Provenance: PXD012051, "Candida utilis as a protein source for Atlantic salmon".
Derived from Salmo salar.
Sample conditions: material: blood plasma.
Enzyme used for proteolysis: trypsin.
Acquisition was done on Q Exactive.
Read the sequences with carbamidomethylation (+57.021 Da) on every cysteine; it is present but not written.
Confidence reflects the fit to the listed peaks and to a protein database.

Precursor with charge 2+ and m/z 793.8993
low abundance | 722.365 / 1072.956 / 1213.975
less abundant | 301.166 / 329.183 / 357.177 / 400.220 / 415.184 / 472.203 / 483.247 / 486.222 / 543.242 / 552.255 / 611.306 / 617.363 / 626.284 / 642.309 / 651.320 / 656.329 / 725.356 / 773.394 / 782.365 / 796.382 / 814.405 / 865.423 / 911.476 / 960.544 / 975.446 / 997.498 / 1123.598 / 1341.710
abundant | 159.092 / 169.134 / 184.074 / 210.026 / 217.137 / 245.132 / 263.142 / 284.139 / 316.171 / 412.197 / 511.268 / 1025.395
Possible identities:
* GIDAEVASAPWQVML | probable
Modified residues: none
Formula: C71H111N17O22S
Backbone bonds with an ion: 5 of 14
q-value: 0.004
Neutral mass: 1585.784 Da
Order taken from the database: G1-A4, V6-A7, S8-A9, P10-V13, M14-L15
Assigned peaks:
159.092,W immonium
245.132,y2-H2O
263.142,y2
329.183,a4
357.177,b4
486.222,b5
656.329,b7
725.356,b8-H2O
773.394,y6
796.382,b9-H2O
814.405,b9